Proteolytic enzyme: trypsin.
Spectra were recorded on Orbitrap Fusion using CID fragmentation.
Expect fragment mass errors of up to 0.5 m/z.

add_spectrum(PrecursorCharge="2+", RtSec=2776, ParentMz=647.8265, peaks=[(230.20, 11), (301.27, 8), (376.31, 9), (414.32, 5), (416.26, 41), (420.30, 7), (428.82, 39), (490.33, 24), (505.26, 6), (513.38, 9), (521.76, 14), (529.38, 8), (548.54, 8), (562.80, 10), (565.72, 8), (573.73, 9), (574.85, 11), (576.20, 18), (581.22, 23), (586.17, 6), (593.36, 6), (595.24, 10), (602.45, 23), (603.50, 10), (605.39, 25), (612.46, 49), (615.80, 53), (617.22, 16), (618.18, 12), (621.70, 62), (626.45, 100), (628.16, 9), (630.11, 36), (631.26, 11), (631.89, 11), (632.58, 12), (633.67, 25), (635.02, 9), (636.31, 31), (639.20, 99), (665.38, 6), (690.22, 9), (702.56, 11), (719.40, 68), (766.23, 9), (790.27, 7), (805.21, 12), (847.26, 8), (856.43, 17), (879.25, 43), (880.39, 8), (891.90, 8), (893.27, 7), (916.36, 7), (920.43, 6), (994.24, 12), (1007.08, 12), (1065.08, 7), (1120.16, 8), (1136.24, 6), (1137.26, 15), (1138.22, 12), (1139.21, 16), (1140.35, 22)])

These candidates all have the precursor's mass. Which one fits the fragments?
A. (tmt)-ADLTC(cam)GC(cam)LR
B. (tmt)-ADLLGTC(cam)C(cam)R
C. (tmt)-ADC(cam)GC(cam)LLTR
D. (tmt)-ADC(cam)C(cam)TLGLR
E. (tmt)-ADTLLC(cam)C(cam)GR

The peptide is (tmt)-ADLTC(cam)GC(cam)LR (A). For the b and y ions, the match counts are 13 for A, 7 for B, 8 for C, 8 for D and 7 for E.

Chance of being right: 0.99
Identified fragments:
- 301.27: b1
- 416.26: b2
- 505.26: y4
- 529.38: b3
- 630.11: b4
- 631.26: b4 M+1
- 766.23: y6
- 790.27: b5
- 847.26: b6
- 879.25: y7
- 880.39: y7 M+1
- 994.24: y8